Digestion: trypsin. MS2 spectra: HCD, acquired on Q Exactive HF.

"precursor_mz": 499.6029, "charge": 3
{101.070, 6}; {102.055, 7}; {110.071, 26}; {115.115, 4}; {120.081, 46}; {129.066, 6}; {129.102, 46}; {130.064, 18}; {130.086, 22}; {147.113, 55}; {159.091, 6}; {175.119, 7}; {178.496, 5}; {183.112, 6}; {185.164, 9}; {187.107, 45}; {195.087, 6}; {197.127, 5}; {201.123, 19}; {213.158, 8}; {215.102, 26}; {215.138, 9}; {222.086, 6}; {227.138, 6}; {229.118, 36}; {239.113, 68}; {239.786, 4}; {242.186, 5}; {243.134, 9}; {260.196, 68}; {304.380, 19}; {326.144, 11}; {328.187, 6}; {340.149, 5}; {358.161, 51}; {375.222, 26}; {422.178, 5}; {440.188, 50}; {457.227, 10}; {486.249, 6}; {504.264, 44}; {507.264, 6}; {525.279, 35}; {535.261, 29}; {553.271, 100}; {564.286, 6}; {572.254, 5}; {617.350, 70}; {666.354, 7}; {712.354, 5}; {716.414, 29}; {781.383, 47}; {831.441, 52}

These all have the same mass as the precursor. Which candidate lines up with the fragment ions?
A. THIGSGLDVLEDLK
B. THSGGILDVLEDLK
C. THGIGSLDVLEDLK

Candidate B.

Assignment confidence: firm, 99%
Matched peaks: y1+ 147.113, y2+ 260.196, y3+ 375.222, y4+ 504.264, y5+ 617.350, y6+ 716.414, y7+ 831.441, b2+ 239.113, b3+ 326.144, b5+ 440.188, b6+ 553.271, b7+ 666.354, b8+ 781.383, y1-H2O+ 129.102, y1-NH3+ 130.086, y2-H2O+ 242.186, y4-H2O+ 486.249, b5-H2O+ 422.178, b6-H2O+ 535.261, a6+ 525.279, VL-CO internal 185.164, DV-CO internal 187.107, LD-CO internal 201.123, VL internal 213.158, DV internal 215.102, LE-CO internal 215.138, LD internal 229.118, LE internal 243.134, LDV internal 328.187, LED-H2O internal 340.149, LED internal 358.161, DVLE internal 457.227, immonium E 102.055, immonium H 110.071